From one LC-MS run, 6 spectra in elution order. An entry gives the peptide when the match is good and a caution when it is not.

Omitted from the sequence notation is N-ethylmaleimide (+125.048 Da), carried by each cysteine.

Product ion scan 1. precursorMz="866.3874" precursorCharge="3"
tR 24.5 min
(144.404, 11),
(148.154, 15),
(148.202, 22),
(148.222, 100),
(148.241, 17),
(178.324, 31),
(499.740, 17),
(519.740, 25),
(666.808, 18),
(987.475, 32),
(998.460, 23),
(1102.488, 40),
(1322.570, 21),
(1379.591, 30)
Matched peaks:
y9: 987.475
y10 +D: 1102.488
y12 +GY: 1322.570
y13 +G: 1379.591
b10: 998.460
b10++: 499.740
b14++: 666.808
b11-NH3++: 519.740
Call: APQHGQGPPQGYGGYDGQQQ(+0.98)QQGGR
Probability: 0.20
Not ruled out: APQHGQGPPQGYGGYDGQQQQ(+0.98)QGGR (prob. 0.20); APQHGQGPPQGYGGYDGQQ(+0.98)QQQGGR (prob. 0.15); APQHGQGPPQGYGGYDGQ(+0.98)QQQQGGR (prob. 0.15)

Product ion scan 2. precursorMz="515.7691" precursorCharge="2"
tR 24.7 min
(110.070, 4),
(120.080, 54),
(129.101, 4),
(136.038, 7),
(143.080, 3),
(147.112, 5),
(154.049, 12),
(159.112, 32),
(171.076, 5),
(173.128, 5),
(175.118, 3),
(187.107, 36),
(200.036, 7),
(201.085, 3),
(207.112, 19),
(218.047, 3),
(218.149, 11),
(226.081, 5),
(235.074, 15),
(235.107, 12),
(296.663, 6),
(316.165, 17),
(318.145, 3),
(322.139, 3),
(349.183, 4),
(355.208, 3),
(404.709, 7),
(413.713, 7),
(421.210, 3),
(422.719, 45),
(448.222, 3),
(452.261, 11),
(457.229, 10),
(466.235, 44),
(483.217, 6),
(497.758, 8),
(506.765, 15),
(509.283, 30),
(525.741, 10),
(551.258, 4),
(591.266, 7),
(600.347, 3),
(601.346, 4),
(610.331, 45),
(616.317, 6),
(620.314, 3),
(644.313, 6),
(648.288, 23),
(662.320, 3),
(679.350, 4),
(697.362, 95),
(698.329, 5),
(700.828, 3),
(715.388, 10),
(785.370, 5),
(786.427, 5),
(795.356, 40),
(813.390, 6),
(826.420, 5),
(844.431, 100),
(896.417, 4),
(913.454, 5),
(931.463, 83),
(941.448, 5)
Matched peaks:
y1 +K: 147.112
y2 +A: 218.149
y3 +H: 355.208
y4 +P: 452.261
y5 +G: 509.283
y6 +T: 610.331
y7 +S: 697.362
y7++: 349.183
y8 +F: 844.431
y8++: 422.719
y9 +S: 931.463
y9++: 466.235
b2 +VS: 187.107
b4 +FS: 421.210
b8: 813.390
y1-H2O: 129.101
y6-H2O++: 296.663
y7-H2O: 679.350
y8-H2O: 826.420
y8-H2O++: 413.713
y9-H2O: 913.454
y9-H2O++: 457.229
b3-H2O: 316.165
a2: 159.112
precursor-H2O++: 506.765
internal SF-CO: 207.112
internal SF: 235.107
internal SFS: 322.139
imm H: 110.070
imm F: 120.080
Call: VSFSTGPHAK
Probability: 0.99
Not ruled out: none found
Intensity explained: 75%
Cleavage: one end was not made by the enzyme

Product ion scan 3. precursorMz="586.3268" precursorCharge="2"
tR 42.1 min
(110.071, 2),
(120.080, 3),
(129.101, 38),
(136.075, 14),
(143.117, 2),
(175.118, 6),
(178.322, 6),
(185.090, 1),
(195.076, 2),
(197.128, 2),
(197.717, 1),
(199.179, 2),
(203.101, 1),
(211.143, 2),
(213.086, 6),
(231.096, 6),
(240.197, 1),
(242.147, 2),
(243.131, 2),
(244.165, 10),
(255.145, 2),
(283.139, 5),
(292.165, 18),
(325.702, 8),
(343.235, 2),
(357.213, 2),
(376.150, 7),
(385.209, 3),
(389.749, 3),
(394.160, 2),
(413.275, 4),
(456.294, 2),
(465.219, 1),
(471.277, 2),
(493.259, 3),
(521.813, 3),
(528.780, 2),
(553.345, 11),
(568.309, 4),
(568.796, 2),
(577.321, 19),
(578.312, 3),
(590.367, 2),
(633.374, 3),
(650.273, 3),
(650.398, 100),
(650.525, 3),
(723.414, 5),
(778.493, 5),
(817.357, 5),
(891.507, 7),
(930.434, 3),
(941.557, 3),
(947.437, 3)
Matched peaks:
y1 +R: 175.118
y4 +PLA: 456.294
y5 +P: 553.345
y6 +P: 650.398
y6++: 325.702
y7 +K: 778.493
y7++: 389.749
y8 +Y: 941.557
y8++: 471.277
y9++ +T: 521.813
b2 +ET: 231.096
b3 +Y: 394.160
y6-NH3: 633.374
b2-H2O: 213.086
b3-H2O: 376.150
a2: 203.101
precursor-H2O++: 577.321
internal PL: 211.143
internal YK: 292.165
imm Y: 136.075
Call: ETYKPPPLAR
Probability: 0.99
Not ruled out: none found
Intensity explained: 62%
Cleavage: one end was not made by the enzyme

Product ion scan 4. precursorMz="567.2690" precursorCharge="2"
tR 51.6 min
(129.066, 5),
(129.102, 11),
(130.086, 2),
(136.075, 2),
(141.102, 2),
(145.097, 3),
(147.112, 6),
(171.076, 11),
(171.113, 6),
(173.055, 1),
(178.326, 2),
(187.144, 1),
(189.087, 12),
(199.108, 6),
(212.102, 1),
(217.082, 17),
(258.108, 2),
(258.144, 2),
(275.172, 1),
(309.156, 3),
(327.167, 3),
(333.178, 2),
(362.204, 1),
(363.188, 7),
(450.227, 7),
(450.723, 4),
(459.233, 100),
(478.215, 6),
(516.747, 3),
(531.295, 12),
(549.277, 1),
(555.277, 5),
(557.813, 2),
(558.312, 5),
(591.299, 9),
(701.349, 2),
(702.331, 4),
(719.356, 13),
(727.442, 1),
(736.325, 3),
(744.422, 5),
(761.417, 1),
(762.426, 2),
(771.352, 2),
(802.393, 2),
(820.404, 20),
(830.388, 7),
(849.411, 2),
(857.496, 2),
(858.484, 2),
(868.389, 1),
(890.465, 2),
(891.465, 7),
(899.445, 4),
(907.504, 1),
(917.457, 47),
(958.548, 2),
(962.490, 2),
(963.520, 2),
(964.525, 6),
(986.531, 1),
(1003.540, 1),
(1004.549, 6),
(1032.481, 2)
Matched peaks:
y1 +K: 147.112
y3 +SE: 363.188
y4 +D: 478.215
y5 +L: 591.299
y6 +Q: 719.356
y7 +T: 820.404
y8 +P: 917.457
y8++: 459.233
y9 +D: 1032.481
y9++: 516.747
b2 +TD: 217.082
b7: 771.352
y1-H2O: 129.102
y1-NH3: 130.086
y2-H2O: 258.144
y6-H2O: 701.349
y6-NH3: 702.331
y7-H2O: 802.393
y8-H2O: 899.445
y8-H2O++: 450.227
y8-NH3++: 450.723
a2: 189.087
internal PT-CO: 171.113
internal PT: 199.108
internal PTQ-H2O: 309.156
internal PTQ: 327.167
internal PTQLD: 555.277
Call: TDPTQLDSEK
Probability: 0.99
Not ruled out: none found
Intensity explained: 73%
Cleavage: one end was not made by the enzyme

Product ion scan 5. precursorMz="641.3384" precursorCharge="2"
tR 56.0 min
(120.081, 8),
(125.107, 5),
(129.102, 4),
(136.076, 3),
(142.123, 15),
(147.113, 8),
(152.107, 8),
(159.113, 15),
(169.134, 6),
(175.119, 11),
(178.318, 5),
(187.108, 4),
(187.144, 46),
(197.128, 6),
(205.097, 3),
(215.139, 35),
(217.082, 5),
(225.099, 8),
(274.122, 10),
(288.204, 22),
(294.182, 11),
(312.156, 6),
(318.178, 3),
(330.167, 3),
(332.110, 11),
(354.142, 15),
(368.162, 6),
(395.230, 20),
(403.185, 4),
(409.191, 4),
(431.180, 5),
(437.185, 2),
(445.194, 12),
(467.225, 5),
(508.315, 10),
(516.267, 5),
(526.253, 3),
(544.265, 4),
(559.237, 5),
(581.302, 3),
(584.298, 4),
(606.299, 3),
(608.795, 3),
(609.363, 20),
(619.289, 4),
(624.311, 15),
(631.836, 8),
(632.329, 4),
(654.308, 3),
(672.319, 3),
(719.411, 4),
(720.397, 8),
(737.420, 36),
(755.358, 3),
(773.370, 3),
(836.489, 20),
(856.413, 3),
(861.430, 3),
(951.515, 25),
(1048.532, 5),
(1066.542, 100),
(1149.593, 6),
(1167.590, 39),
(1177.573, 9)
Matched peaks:
y1 +K: 147.113
y2 +F: 294.182
y3 +T: 395.230
y4 +L: 508.315
y5 +T: 609.363
y6 +Q: 737.420
y7 +V: 836.489
y8 +D: 951.515
y9 +D: 1066.542
y10 +T: 1167.590
y10++: 584.298
b2 +LT: 215.139
b3 +D: 330.167
b4 +D: 445.194
b5 +V: 544.265
b6 +Q: 672.319
b7 +T: 773.370
y1-H2O: 129.102
y6-H2O: 719.411
y6-NH3: 720.397
y9-H2O: 1048.532
b2-H2O: 197.128
b3-H2O: 312.156
b5-H2O: 526.253
b6-H2O: 654.308
b7-H2O: 755.358
a2: 187.144
a5: 516.267
precursor-H2O++: 631.836
precursor-NH3++: 632.329
internal TD: 217.082
internal TDD: 332.110
internal TDDV: 431.180
imm F: 120.081
Call: LTDDVQTLTFK with an M+1 precursor
Probability: 0.99
Not ruled out: none found
Intensity explained: 70%

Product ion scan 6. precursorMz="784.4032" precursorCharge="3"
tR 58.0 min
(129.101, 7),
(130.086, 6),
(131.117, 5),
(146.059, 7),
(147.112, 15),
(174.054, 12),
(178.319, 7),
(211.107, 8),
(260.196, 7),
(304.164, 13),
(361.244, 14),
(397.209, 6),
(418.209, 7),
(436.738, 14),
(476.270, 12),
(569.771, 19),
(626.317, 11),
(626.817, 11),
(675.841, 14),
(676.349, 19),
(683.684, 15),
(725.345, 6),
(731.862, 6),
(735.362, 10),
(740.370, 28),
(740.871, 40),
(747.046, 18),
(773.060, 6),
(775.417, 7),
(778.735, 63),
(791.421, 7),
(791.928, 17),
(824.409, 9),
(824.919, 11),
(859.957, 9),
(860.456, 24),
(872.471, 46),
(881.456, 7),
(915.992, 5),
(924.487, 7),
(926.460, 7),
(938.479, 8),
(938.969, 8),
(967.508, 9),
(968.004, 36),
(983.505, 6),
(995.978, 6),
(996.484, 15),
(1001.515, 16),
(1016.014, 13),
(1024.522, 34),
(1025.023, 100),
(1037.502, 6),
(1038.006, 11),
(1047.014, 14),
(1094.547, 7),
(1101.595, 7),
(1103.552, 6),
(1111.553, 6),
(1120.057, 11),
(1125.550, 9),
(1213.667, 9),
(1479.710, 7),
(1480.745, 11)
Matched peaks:
y1 +K: 147.112
y2 +L: 260.196
y3 +T: 361.244
y4 +D: 476.270
y7 +ALD: 775.417
y8 +P: 872.471
y8++: 436.738
y9 +E: 1001.515
y11 +LV: 1213.667
y14++ +RPD: 791.421
y15++ +H: 859.957
y17++ +SQ: 967.508
y18++ +N: 1024.522
b2 +LW(+3.99): 304.164
b3 +N: 418.209
b7: 926.460
b9++ +PD: 569.771
b10++ +L: 626.317
b11++ +V: 675.841
b12 +E: 1479.710
b12++: 740.370
b14++ +PA: 824.409
b16++ +LD: 938.479
b17++ +D: 995.978
y1-H2O: 129.101
y1-NH3: 130.086
y9-H2O: 983.505
y18-NH3++: 1016.014
b12-NH3++: 731.862
b18-H2O++: 1037.502
b18-NH3++: 1038.006
b19-NH3++: 1094.547
precursor-NH3+++: 778.735
internal VEPA: 397.209
b10++ isotope: 626.817
b12++ isotope: 740.871
Call: LW(+3.99)NSQHRPDLVEPALDDTLK
Probability: 0.90
Not ruled out: none found
Intensity explained: 55%

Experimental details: Species in the dataset: Yarrowia lipolytica and Rhodotorula toruloides. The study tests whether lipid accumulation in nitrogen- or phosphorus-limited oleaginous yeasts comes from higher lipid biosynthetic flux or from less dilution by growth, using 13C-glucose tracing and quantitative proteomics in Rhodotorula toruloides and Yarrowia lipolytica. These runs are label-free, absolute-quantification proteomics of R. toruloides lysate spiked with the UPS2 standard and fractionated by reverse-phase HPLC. Sample details: strain: IFO0880; material: cells; method: label-free data-dependent acquisition, Orbitrap Fusion Lumos. Protease: trypsin. The experiment used HCD for fragmentation.